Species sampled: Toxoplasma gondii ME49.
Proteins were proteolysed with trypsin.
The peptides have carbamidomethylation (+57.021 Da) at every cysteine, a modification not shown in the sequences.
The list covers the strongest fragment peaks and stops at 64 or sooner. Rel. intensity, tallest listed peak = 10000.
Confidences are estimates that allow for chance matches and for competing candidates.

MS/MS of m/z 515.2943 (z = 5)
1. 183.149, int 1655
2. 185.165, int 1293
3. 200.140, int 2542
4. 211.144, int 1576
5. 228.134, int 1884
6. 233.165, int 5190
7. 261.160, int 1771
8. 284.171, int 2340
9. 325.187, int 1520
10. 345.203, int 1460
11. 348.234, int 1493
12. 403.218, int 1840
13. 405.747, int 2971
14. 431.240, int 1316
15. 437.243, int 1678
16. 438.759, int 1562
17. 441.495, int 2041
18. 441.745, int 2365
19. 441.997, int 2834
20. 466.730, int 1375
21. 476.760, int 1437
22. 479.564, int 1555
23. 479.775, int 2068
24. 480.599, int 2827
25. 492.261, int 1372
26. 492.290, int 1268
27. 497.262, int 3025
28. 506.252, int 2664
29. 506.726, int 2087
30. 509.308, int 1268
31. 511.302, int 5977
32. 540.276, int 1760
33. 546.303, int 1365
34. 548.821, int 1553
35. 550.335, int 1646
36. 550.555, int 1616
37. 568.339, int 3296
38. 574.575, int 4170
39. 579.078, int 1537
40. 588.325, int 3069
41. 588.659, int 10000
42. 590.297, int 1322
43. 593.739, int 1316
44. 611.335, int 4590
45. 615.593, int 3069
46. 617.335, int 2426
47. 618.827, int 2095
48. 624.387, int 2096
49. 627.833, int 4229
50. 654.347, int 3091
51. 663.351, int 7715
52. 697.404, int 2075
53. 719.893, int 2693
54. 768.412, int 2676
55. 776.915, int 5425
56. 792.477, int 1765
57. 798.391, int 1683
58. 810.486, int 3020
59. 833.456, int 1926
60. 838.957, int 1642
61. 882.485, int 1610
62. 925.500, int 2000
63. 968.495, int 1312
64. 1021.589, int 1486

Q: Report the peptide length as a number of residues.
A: 23 residues.

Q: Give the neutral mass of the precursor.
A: 2571.435 Da, i.e. (m/z − 1.00728) × 5.

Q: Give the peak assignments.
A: y2 +HK at 284.171; y3 +F at 431.240; y6 +TEH at 798.391; y8 +AV at 968.495; y11 2+ +SAK at 627.833; y12 2+ +A at 663.351; y13 2+ +L at 719.893; y14 2+ +N at 776.915; y15 2+ +L at 833.456; y16 3+ +P at 588.325; y17 2+ +S at 925.500; y17 3+ at 617.335; b2 +LF at 261.160; b4 +LH at 511.302; b5 +I at 624.387; b7 +VS at 810.486; b7 2+ at 405.747; y11-H2O 2+ at 618.827; y12-H2O 2+ at 654.347; b7-H2O at 792.477; a2 at 233.165; internal-PL-CO at 183.149; internal-AK at 200.140; internal-PL at 211.144; internal-LN at 228.134; internal-PLN at 325.187; internal-PLNLA at 509.308

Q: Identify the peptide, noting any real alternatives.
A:
  LFLHIVSPLNLASAKAVTEHFHK: high

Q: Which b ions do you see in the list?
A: b2, b4, b5 and b7.

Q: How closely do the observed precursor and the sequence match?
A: Computed m/z 515.2938, giving +1.0 ppm error.

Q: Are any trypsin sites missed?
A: 1 (after K15).

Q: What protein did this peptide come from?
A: Acetyl-CoA carboxylase ACC1 (ACC1, S8FE00), residues 1615 to 1637.